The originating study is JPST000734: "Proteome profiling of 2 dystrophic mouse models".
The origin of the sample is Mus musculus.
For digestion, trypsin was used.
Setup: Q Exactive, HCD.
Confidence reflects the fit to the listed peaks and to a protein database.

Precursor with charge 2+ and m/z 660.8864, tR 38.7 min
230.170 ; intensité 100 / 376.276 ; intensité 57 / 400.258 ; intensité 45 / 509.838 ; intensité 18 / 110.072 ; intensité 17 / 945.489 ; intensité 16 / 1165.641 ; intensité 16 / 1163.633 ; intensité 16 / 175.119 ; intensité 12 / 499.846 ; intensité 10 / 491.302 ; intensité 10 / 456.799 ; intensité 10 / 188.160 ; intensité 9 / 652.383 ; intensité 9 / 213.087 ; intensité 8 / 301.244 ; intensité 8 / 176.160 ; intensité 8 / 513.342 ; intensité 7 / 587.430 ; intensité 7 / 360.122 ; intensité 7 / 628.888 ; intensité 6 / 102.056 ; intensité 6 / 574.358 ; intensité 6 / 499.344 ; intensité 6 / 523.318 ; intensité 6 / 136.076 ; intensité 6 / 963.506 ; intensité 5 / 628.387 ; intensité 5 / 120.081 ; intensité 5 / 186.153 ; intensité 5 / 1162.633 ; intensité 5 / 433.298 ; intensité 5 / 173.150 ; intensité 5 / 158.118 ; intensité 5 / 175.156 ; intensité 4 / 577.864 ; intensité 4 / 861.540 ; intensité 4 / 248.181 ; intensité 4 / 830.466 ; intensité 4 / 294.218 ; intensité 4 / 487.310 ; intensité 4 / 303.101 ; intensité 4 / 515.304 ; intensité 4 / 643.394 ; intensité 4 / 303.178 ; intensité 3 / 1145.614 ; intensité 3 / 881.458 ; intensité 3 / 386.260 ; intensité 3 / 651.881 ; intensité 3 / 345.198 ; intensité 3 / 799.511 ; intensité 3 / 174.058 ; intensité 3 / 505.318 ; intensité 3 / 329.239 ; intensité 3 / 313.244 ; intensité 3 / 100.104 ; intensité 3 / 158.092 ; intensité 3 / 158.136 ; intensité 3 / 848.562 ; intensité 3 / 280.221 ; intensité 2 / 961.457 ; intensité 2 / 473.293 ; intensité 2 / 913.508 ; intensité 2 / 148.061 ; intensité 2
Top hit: [Acetyl]-MEGLK[TMT6plex]DK[TMT6plex]
Conf.: 99%
Modifications: acetylation on the N-terminus, a TMT 6/10/11-plex tag on K5 and a TMT 6/10/11-plex tag on K7
Molecular formula: C52[13C]8H103N11[15N]2O17S
Mass error: +4.4 ppm
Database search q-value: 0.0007
Protein match: Vacuolar protein sorting-associated protein 37C (Vps37c, Q8R105)
Location: 1-7
Identified fragments:
| m/z | ion |
|---|---|
| 102.056 | Imm-E |
| 174.058 | b1 |
| 230.170 | tag ion |
| 303.101 | b2 |
| 360.122 | b3 |
| 376.276 | y1 |
| 473.293 | y2-18 |
| 491.302 | y2 |
| 509.838 | y5^2+ |
| 574.358 | y6^2+ |
| 643.394 | internal GLK[TMT6plex]D |
| 651.881 | p-18^2+ |
| 830.466 | b5 |
| 848.562 | y3 |
| 945.489 | b6 |